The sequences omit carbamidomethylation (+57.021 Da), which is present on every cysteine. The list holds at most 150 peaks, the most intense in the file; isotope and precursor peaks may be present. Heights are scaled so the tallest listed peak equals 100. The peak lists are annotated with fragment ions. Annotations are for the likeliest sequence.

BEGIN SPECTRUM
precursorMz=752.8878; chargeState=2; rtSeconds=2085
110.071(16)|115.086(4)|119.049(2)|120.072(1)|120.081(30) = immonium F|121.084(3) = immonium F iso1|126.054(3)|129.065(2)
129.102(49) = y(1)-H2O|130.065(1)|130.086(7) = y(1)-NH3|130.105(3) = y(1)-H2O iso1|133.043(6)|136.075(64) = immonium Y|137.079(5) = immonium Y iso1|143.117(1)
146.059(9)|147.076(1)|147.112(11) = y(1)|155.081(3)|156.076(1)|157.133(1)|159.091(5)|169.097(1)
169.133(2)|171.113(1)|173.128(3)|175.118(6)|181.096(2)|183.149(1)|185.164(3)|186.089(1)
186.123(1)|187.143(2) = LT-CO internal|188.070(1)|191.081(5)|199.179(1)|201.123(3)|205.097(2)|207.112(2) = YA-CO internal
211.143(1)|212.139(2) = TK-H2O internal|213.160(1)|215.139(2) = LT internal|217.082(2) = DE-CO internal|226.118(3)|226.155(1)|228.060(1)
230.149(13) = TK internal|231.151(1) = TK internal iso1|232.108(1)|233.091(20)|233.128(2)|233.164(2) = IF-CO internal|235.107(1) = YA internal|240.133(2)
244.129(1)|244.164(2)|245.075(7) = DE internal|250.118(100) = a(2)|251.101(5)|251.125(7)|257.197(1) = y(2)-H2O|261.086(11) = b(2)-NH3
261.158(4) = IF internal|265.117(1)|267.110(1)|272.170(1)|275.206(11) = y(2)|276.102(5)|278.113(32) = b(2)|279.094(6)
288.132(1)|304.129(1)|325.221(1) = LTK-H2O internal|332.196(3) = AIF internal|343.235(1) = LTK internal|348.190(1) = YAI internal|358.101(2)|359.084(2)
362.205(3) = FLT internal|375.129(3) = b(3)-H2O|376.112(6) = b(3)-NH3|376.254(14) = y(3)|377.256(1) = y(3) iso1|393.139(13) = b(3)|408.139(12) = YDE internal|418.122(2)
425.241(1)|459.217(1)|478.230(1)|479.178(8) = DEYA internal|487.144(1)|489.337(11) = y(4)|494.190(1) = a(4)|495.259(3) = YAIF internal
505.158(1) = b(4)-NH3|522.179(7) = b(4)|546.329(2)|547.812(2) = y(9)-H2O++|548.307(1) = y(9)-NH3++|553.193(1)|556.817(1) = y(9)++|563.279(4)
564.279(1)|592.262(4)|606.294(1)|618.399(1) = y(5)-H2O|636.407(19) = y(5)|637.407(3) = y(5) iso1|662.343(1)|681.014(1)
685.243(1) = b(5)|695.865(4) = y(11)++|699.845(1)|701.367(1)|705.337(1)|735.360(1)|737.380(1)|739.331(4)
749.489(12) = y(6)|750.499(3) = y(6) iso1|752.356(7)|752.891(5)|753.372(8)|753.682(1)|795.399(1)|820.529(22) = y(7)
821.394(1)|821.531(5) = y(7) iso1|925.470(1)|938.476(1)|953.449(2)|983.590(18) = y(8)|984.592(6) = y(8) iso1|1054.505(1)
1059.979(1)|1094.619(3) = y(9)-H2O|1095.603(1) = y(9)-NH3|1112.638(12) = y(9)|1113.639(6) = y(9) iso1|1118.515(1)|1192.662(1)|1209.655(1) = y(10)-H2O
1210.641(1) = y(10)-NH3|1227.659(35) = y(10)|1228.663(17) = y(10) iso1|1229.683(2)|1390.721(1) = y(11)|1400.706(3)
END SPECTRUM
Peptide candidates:
1. NYDEYAIFLTKK, probability 99%
Modifications: none
Molecular formula: C71H105N15O21
Protein match: Protein AMBP (AMBP, P02760)
Species: Homo sapiens
Precursor neutral mass: 1503.761 Da
Order not fixed by the main ion series: none

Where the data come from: The sample comes from Homo sapiens. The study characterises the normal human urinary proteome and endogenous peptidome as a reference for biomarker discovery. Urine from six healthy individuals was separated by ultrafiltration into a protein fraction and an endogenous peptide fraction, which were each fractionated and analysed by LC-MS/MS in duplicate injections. Experimental condition: material: urine; clinical group: healthy; extract: protein fraction (ultrafiltration retentate, digested); fraction: fraction 7-9; method: LC-MS/MS, Q Exactive. Dissociation method: HCD.